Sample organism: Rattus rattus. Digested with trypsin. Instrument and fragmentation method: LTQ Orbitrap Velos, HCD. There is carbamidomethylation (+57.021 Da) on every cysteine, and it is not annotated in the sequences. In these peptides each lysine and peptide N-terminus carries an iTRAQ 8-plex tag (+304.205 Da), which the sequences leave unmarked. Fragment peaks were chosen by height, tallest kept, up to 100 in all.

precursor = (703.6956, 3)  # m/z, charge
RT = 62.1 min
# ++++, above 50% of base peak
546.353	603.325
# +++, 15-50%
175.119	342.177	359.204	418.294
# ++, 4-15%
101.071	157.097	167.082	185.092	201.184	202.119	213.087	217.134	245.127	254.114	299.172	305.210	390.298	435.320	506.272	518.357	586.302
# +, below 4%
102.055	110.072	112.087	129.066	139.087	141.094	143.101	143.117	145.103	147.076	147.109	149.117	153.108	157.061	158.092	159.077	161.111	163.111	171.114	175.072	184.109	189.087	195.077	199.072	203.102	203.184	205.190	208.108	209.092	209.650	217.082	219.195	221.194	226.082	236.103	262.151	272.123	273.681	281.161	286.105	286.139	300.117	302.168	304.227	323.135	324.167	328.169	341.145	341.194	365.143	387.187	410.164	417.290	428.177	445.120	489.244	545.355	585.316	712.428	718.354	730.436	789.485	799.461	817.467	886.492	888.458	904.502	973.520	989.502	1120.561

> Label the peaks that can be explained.
ion	m/z
Imm-Q	101.071
Imm-E	102.055
Imm-R-NH3	112.087
int GL-CO	143.117
int SS-CO	147.076
int SS-H2O	157.061
int PS-CO	157.097
y1-NH3	158.092
int TG	159.077
int PS-H2O	167.082
int GL	171.114
int SS	175.072
y1	175.119
int PS	185.092
int SE-CO	189.087
int SE-H2O	199.072
int DP	213.087
int SE	217.082
y2-NH3	245.127
int PSS-H2O	254.114
y2	262.151
int PSS	272.123
int GLD	286.139
y5++	302.168
intact tag	305.210
y3-H2O	341.194
y3-NH3	342.177
y3	359.204
int TGLD	387.187
a1	390.298
b1	418.294
y4-NH3	489.244
y4	506.272
a2	518.357
b2	546.353
y5-H2O	585.316
y5-NH3	586.302
y5	603.325
b4-H2O	712.428
y6	718.354
b4	730.436
a5	789.485
b5-H2O	799.461
b5	817.467
b6-H2O	886.492
y8	888.458
b6	904.502
b7-H2O	973.520
y9	989.502
b8	1120.561

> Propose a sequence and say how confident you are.
LQPSSSSETGLDPFPSR [0.99]

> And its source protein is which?
Ataxin 2-like (Atxn2l, A0A0G2JYE0, Rattus norvegicus), residues 551 to 567; it is shared, with other genes numbering 1.

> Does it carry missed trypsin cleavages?
Missed cleavages: none.

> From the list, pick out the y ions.
y1, y2, y3, y4, y5, y6, y8 and y9.

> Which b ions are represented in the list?
b1, b2, b4, b5, b6 and b8.